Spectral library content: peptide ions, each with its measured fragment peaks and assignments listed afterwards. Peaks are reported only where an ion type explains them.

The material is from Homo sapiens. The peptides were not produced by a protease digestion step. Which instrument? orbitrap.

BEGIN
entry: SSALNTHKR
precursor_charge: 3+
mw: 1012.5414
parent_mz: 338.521
m/z (Th) & Relative [%] & ion \\
74.061 & 15 & T immonium \\
86.097 & 39 & L/I immonium \\
87.056 & 6 & N immonium \\
110.072 & 5 & H immonium \\
131.082 & 14 & internal-SA-CO \\
147.077 & 32 & a2 \\
157.061 & 7 & b2-H2O \\
157.134 & 27 & internal-AL-CO \\
159.077 & 17 & internal-SA \\
175.072 & 13 & b2 \\
175.119 & 17 & y1 \\
185.129 & 8 & internal-AL \\
228.134 & 5 & internal-LN \\
303.214 & 8 & y2 \\
319.181 & 5 & y5-H2O++ \\
319.672 & 10 & y5-NH3++ \\
375.725 & 6 & y6-H2O++ \\
376.215 & 5 & y6-NH3++ \\
411.737 & 6 & y7-NH3++ \\
440.275 & 13 & y3 \\
541.320 & 27 & y4 \\
638.340 & 12 & y5-NH3 \\
655.363 & 100 & y5 \\
768.448 & 67 & y6 \\
839.485 & 54 & y7 \\
926.519 & 33 & y8 \\
END
ID confidence: almost certain

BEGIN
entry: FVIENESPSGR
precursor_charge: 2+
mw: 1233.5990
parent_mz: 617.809
m/z (Th) & Relative [%] & ion \\
86.096 & 35 & L/I immonium \\
120.081 & 46 & F immonium \\
175.120 & 8 & y1 \\
185.165 & 4 & internal-VI-CO \\
213.160 & 2 & internal-VI \\
215.140 & 10 & internal-IE-CO \\
219.150 & 85 & a2 \\
243.134 & 13 & internal-IE \\
244.093 & 3 & internal-EN \\
247.144 & 62 & b2 \\
357.176 & 2 & internal-IEN \\
360.228 & 5 & b3 \\
399.197 & 5 & y4-NH3 \\
416.226 & 24 & y4 \\
486.228 & 5 & y5-NH3 \\
503.258 & 41 & y5 \\
632.304 & 18 & y6 \\
729.316 & 5 & y7-NH3 \\
746.344 & 66 & y7 \\
857.378 & 8 & y8-H2O \\
858.366 & 14 & y8-NH3 \\
875.385 & 74 & y8 \\
971.442 & 5 & y9-NH3 \\
988.473 & 100 & y9 \\
1087.534 & 5 & y10 \\
END
ID confidence: almost certain